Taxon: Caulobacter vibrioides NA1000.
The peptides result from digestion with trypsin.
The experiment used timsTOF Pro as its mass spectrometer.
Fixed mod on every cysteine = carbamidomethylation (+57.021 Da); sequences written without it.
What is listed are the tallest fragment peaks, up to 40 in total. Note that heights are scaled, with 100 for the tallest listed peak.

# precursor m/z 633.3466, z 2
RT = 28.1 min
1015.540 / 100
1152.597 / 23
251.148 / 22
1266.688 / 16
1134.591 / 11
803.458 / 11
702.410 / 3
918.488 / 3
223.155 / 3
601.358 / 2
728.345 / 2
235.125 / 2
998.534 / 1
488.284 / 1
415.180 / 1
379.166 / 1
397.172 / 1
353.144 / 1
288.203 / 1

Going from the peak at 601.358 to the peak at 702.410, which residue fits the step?
The gap comes to 101.052. The residue that fits is threonine (T), residue mass 101.048.

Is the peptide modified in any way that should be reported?
No, nothing to report.

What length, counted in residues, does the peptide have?
It has 11 residues.

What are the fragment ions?
288.203 is y2; 488.284 is y4; 601.358 is y5; 702.410 is y6; 803.458 is y7; 918.488 is y8; 1015.540 is y9; 1152.597 is y10; 251.148 is b2; 1134.591 is y10-H2O; 223.155 is a2; 415.180 is int PDTT

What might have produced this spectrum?
IHPDTTLAEIR
How sure: 99%

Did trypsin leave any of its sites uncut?
None.

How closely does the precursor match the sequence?
A theoretical m/z of 633.3461 puts the error at +0.9 ppm.